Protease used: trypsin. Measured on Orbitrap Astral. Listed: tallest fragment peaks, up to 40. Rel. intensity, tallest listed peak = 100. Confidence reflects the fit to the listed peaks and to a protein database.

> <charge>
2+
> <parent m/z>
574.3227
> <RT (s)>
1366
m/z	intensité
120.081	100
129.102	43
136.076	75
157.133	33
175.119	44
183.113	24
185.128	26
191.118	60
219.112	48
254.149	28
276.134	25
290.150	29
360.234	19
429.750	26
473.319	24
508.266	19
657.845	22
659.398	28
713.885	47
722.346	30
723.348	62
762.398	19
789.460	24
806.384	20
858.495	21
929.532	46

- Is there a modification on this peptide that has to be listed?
  None.

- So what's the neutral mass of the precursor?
  1146.631 Da, where the mass equals 2 times (m/z − 1.00728).

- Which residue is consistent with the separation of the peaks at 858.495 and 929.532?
  The match is alanine (A): gap 71.037, residue mass 71.037.

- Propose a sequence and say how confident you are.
  AFAAQWLGKR
Estimated probability: 0.99
Other contenders: -

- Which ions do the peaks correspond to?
  imm F (120.08) | a2 (191.12) | b2 (219.11) | y8 (929.53) | y1 (175.12) | b3 (290.15) | y5 (659.40) | y7++ (429.75) | y4 (473.32) | y7 (858.50) | y3 (360.23)

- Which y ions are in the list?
  y1, y3, y4, y5, y7 and y8.

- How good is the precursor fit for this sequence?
  The mass error is +0.9 ppm, as the calculated m/z is 574.3222.